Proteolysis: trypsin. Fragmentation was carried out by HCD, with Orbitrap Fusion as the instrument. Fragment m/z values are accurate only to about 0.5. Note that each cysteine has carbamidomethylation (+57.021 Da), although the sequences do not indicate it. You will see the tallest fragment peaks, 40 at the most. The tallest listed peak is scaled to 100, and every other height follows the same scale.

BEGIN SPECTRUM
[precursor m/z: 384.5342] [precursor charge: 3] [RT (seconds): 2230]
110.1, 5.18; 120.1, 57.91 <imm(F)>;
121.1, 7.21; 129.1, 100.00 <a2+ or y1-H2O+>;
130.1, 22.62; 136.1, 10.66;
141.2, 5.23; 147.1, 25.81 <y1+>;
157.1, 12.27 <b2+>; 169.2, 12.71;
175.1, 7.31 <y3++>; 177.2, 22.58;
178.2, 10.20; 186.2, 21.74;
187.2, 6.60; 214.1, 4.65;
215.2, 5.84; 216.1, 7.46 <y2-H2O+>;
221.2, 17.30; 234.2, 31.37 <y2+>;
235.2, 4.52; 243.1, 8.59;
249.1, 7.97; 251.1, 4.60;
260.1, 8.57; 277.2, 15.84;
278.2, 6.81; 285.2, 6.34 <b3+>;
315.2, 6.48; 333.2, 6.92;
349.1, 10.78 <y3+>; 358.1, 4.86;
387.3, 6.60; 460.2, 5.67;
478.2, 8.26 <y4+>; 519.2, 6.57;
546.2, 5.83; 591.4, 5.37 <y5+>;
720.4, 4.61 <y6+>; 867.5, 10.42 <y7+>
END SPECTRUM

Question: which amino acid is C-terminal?
Lysine [K].

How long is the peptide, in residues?
10 residues.

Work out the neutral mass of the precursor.
1150.581 Da, calculated as (m/z − 1.00728) × 3.

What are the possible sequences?
VGKFELEDSK [almost certain]

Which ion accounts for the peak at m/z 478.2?
The ion y4+ accounts for m/z 478.2: the last 4 residues (EDSK), charge 1+.

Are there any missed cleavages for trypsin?
Yes, 1; the enzyme did not cut after K3.

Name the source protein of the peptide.
Protein kinase domain-containing protein (AB1Y20_013284, A0AB34IL67), residues 5 to 14.